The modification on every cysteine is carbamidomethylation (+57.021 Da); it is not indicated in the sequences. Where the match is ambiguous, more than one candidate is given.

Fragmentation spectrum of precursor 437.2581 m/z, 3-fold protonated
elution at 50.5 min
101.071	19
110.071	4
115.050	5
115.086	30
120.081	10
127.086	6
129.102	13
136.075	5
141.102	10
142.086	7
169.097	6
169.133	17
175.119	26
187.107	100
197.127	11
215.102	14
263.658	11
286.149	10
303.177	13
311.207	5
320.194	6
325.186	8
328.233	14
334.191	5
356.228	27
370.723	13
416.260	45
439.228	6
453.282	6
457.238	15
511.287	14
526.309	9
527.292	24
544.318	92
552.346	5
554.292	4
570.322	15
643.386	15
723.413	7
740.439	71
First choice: DVK[GG]LPVQLQR
Probability correct: 0.99
PTMs: a diglycine remnant of ubiquitin on K3
Chemical formula: C57H100N18O17
Calculated monoisotopic mass: 1308.7514 Da
Precursor error: +0.8 ppm
Intensity explained: 81%
Cleavages seen: 8 of 9
Protein's organism: Mus musculus
Neutral mass: 1308.752 Da
Order not fixed by the main ion series: D1-V2
Ions assigned: 101.07: immonium Q | 169.13: int(PV-CO) | 175.12: y1+ | 187.11: a2+ | 197.13: int(PV) | 215.10: b2+ | 286.15: y2-NH3+ | 303.18: y2+ | 325.19: b5-H2O++ | 328.23: int(K[GG]L-CO) | 334.19: b5++ | 356.23: int(K[GG]L) | 370.72: y6++ | 416.26: y3+ | 439.23: b3-H2O+ | 453.28: int(K[GG]LP) | 457.24: b3+ | 526.31: y4-H2O+ | 527.29: y4-NH3+ | 544.32: y4+ | 552.35: int(VK[GG]LP) | 570.32: b4+ | 643.39: y5+ | 723.41: y6-NH3+ | 740.44: y6+

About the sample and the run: The biological material was derived from Mus musculus. Digestion protease: trypsin. Acquisition details: instrument Q Exactive, fragmentation HCD.